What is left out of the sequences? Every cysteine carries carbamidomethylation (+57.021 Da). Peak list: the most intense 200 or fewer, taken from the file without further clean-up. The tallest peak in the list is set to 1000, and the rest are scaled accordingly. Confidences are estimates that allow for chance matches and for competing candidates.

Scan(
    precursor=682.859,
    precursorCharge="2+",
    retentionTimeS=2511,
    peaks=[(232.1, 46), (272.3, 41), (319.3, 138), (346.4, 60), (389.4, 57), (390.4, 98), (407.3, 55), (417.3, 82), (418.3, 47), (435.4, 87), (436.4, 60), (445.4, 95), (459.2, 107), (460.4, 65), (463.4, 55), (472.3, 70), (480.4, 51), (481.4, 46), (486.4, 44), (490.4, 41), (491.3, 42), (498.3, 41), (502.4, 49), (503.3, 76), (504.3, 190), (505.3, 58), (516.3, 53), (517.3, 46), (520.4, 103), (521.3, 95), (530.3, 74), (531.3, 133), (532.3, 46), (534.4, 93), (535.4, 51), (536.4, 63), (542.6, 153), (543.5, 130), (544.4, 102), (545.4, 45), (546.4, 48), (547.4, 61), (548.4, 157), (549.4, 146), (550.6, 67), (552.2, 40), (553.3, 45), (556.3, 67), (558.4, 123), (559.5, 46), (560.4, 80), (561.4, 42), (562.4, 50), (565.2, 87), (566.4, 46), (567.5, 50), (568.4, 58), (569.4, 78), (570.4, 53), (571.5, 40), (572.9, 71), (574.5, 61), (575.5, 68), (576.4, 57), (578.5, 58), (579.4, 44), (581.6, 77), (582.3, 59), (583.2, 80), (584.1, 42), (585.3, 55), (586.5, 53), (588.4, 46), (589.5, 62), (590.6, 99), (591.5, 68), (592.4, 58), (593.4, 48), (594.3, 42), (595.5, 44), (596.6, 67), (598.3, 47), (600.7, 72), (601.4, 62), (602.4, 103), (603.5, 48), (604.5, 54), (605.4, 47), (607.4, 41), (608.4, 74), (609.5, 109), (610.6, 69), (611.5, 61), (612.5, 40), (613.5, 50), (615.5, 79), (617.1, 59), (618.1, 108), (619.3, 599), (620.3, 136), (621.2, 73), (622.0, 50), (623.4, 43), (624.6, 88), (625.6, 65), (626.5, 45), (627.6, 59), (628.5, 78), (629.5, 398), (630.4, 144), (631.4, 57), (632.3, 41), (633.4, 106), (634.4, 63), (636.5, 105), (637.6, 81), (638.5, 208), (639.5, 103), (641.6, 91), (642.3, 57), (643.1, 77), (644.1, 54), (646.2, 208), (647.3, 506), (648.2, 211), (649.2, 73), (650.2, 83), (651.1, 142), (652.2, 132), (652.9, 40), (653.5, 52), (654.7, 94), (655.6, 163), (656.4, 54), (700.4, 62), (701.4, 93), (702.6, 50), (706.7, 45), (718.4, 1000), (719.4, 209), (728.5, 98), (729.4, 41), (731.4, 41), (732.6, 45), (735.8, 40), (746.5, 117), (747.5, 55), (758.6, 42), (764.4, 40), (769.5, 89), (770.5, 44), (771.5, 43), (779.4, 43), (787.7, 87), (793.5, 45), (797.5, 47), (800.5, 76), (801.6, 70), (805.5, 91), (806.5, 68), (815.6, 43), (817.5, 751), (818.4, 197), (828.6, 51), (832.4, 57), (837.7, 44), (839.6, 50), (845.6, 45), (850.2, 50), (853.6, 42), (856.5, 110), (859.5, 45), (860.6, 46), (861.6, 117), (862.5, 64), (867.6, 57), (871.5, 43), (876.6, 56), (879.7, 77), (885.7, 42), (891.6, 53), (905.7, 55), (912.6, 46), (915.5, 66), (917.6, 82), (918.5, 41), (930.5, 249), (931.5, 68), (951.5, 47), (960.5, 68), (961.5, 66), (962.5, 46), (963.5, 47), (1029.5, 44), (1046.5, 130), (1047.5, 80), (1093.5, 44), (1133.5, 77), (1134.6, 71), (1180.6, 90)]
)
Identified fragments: no assignments
Best hit: no peptide assigned
Observed mass: 1363.703 Da

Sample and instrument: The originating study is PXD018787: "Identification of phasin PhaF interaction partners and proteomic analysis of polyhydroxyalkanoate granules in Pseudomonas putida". The sample was taken from Pseudomonas putida KT2440. Sample details: strain: KT2440; material: PHA granules; medium: M63 nitrogen-limited minimal medium with 15 mM sodium octanoate; time: 24 hours; extract: sucrose gradient granule isolation. Enzyme: trypsin. The instrument was LTQ Orbitrap Velos, and the fragmentation method was CID. Low-resolution MS/MS; allow 0.5 m/z on fragment masses.